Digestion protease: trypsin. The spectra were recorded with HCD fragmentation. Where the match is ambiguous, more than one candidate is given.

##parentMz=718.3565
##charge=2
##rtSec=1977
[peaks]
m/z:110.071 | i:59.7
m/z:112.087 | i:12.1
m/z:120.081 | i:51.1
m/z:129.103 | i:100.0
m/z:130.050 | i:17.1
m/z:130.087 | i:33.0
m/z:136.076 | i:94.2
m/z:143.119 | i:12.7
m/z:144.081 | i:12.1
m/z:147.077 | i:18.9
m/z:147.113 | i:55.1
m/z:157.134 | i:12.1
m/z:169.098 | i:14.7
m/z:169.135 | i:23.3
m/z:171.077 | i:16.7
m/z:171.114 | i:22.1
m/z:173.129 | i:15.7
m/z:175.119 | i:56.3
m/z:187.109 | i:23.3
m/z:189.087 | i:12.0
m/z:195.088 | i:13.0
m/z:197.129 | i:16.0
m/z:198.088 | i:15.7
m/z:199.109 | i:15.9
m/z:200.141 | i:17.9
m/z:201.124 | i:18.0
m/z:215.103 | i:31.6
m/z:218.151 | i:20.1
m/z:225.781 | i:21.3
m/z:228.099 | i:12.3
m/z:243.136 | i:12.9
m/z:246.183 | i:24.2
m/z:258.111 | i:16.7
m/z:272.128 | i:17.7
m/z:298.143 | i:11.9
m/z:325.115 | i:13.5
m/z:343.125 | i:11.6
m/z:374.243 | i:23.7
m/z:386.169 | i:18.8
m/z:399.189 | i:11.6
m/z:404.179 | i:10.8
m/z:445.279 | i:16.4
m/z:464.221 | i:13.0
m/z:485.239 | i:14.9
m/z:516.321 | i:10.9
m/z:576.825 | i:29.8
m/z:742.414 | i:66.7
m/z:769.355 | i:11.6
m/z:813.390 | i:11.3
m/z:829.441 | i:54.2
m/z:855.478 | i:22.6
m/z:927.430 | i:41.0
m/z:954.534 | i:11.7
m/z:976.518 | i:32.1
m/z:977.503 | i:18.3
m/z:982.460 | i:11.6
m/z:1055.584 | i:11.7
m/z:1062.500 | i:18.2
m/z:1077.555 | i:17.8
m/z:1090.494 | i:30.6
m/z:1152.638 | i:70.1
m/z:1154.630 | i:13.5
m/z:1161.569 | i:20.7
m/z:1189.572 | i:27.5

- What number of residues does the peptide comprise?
  The peptide has 15 residues.

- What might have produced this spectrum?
  1. VDGSTFSPEAAGVAK - secure, 99%

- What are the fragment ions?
  120.081 -> imm. F; 129.103 -> y1-18; 130.087 -> y1-17; 147.113 -> y1; 187.109 -> a2; 200.141 -> y2-18; 201.124 -> y2-17; 215.103 -> b2; 218.151 -> y2; 272.128 -> b3; 298.143 -> PEA internal; 374.243 -> y4; 445.279 -> y5; 516.321 -> y6; 742.414 -> y8; 829.441 -> y9; 976.518 -> y10; 1077.555 -> y11

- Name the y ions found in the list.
  y1, y2, y4, y5, y6, y8, y9, y10 and y11.

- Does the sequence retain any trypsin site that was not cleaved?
  Missed sites: 0.